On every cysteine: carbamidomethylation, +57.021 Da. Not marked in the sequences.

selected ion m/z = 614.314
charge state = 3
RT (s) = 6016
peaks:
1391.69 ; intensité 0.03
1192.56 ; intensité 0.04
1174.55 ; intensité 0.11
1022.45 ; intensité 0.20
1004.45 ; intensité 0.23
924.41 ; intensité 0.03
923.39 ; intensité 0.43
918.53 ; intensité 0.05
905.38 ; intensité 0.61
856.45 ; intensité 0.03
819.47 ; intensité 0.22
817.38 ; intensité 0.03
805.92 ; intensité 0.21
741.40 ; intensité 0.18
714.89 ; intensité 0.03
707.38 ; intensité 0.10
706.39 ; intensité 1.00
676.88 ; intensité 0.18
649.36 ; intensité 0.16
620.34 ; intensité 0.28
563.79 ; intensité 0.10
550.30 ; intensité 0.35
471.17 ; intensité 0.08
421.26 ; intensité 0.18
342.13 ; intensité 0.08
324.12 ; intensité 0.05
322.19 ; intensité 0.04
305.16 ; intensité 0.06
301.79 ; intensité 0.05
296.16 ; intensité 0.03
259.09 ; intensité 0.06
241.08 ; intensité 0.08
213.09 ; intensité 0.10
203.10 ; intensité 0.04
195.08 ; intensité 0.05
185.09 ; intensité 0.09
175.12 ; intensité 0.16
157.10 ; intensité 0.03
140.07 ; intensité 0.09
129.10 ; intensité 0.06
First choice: ETEEIIADVLGVEVFR + a sodium ion in place of a proton (+21.982 Da) (site open), probability 90%
Species: Sordaria macrospora | Precursor neutral mass: 1839.920 Da
Identified fragments: y6 706.39; b8-H2O 905.38; b8 923.39; y4 550.30; y11++ 620.34; b9-H2O 1004.45; y7 819.47; y14++ 805.92; b9 1022.45; y12++ 676.88; y3 421.26; y13++ 741.40; y1 175.12; y5 649.36; b11-H2O 1174.55; b2-H2O 213.09; y10++ 563.79; internal EE-H2O 241.08; b3-H2O 342.13; b4-H2O 471.17; internal EE 259.09; y2-NH3 305.16; internal GV-CO 129.10; y8 918.53; a2 203.10; b11 1192.56; y2 322.19; y15++ 856.45; internal GV 157.10

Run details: Taxonomy: Sordaria macrospora. Peptides were produced with trypsin as the protease.